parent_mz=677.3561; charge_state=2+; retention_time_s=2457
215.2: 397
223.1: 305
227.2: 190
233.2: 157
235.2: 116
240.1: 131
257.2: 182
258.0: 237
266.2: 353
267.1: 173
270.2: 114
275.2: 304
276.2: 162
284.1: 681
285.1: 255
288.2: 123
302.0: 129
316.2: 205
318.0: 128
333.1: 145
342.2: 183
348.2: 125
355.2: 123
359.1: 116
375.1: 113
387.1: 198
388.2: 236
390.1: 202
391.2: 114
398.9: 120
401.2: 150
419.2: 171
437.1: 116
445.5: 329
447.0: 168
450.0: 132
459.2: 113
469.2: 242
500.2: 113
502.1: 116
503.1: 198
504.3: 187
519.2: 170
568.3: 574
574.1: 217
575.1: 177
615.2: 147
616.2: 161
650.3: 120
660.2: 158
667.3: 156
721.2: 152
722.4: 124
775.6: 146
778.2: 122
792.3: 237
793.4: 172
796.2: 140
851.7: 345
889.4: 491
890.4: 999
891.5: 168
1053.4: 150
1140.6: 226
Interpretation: LTSYPAFALDQK
Assignment confidence: 99%
Also possible: none in contention
Modified residues: none
Formula: C63H96N14O19
Precursor error: +0.0 ppm
Explained intensity: 31%
Cleavages seen: 9 of 11
Protein match: Uncharacterized protein YdjN (ydjN, O34353)
Residues: 71-82
Ions assigned: 215.2 (b2), 257.2 (y2-H2O), 258.0 (y2-NH3), 275.2 (y2), 284.1 (b3-H2O), 302.0 (b3), 390.1 (y3), 437.1 (a4), 445.5 (y8 2+), 447.0 (b4-H2O), 503.1 (y4), 574.1 (y5), 615.2 (b6-H2O), 721.2 (y6), 792.3 (y7), 889.4 (y8)

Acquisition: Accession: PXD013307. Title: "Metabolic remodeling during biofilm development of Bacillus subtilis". Species sampled: Bacillus subtilis subsp. subtilis NCIB 3610 = ATCC 6051 = DSM 10. Sample conditions: strain: NCIB 3610; material: pellicle biofilm cells; time: 32 h. The protease used was trypsin. Fragmented by HCD. Expect fragment mass errors of up to 0.5 m/z.